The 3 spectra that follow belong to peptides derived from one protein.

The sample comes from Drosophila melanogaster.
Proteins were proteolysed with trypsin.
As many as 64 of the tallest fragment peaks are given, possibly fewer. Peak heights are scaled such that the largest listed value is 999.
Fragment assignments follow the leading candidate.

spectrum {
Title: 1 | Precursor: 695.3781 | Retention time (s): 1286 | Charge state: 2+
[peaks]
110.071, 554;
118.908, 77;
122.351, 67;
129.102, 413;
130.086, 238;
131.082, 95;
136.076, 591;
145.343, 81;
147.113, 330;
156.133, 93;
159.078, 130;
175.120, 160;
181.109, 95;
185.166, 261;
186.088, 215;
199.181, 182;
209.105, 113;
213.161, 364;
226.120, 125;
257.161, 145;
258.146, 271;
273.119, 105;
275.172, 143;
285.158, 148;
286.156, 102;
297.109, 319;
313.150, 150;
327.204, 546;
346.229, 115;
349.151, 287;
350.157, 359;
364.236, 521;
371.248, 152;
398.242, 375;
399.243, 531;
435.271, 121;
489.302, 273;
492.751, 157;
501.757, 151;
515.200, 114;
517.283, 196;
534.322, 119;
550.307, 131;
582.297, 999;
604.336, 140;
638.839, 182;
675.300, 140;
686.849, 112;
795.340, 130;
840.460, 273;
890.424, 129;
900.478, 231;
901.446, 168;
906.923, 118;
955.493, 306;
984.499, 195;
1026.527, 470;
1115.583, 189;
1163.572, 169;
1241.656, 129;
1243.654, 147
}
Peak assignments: y10^2 = 582.297, imm(H) = 110.071, b3 = 364.236, y9 = 1026.527, y1-H2O = 129.102, y1 = 147.113, y8 = 955.493, y7 = 840.460, y4 = 489.302, y2-NH3 = 258.146, y1-NH3 = 130.086, b9-H2O = 984.499, b10 = 1115.583, y11^2 = 638.839, a2 = 199.181, y10 = 1163.572, b8 = 901.446, b9-H2O^2 = 492.751, b9^2 = 501.757, b11 = 1243.654, y2-H2O = 257.161, y2 = 275.172, y5 = 604.336, b5 = 550.307, b4 = 435.271, b3-H2O = 346.229, internal HA = 209.105, internal HA-CO = 181.109
Match: LLHADHVDTLQK
Probability: 99%

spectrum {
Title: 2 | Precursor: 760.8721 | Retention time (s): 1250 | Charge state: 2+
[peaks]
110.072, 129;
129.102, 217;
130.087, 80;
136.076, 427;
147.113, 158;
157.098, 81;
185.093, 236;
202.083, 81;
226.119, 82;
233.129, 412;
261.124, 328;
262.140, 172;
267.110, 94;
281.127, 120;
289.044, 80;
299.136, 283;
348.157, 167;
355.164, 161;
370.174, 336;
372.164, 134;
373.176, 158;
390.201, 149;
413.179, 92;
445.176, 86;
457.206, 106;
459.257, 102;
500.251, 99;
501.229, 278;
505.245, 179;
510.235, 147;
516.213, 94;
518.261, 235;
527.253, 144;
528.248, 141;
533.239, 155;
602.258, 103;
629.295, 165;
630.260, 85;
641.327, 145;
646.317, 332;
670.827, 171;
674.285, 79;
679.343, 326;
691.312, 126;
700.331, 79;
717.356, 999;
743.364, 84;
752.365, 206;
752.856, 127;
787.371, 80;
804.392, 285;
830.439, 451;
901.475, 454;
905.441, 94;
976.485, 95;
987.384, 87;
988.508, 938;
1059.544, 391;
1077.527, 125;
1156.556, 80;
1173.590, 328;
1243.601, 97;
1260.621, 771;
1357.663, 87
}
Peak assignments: y6 = 717.356, y9 = 988.508, y12 = 1260.621, y8 = 901.475, y7 = 830.439, imm(Y) = 136.076, a2 = 233.129, y10 = 1059.544, internal PSNA = 370.174, y5 = 646.317, y11 = 1173.590, b2 = 261.124, y13^2 = 679.343, b8 = 804.392, internal PSN = 299.136, y4-NH3 = 501.229, internal PS = 185.093, y4 = 518.261, y1-H2O = 129.102, parent-NH3^2 = 752.365, a5 = 505.245, y2 = 262.140, y13-NH3^2 = 670.827, b3 = 348.157, y5-NH3 = 629.295, y3-NH3 = 373.176, y1 = 147.113, b5 = 533.239, y3 = 390.201, b7 = 691.312, internal PSN-H2O = 281.127, internal PSNAS = 457.206, b6-H2O = 602.258, y4-H2O = 500.251, y12-NH3 = 1243.601, b5-NH3 = 516.213, y13 = 1357.663, b4-NH3 = 445.176, internal PS-CO = 157.098, internal SN = 202.083, y11-NH3 = 1156.556, y1-NH3 = 130.087, b8-NH3 = 787.371, y6-NH3 = 700.331, b7-NH3 = 674.285
Match: YPSNASAIAQQQDK
Probability: 99%

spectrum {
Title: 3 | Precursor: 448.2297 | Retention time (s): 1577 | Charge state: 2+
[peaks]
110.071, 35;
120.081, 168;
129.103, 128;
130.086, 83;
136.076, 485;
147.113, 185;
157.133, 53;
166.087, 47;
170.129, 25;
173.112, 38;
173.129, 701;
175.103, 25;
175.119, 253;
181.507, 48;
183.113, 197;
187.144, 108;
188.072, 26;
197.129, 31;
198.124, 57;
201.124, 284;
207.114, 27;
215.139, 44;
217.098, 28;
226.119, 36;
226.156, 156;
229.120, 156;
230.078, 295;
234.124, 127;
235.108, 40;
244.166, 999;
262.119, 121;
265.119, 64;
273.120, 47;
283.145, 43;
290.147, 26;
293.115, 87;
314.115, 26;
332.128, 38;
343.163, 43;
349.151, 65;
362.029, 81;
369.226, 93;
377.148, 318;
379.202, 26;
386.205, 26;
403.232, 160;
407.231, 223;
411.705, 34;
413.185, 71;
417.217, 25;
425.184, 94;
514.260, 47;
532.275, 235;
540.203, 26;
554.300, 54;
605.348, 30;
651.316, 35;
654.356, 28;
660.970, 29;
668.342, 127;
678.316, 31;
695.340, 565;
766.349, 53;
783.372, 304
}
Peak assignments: a2 = 173.129, y5 = 695.340, imm(Y) = 136.076, b2 = 201.124, y1 = 175.119, y4 = 532.275, b2-H2O = 183.113, y3 = 403.232, y2-NH3 = 273.120, y4-H2O = 514.260, y5-NH3 = 678.316, y2 = 290.147, y3-NH3 = 386.205
Match: SLYEIDR
Probability: 99%

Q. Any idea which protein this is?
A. Karst, isoform E (kst, A8JNJ6).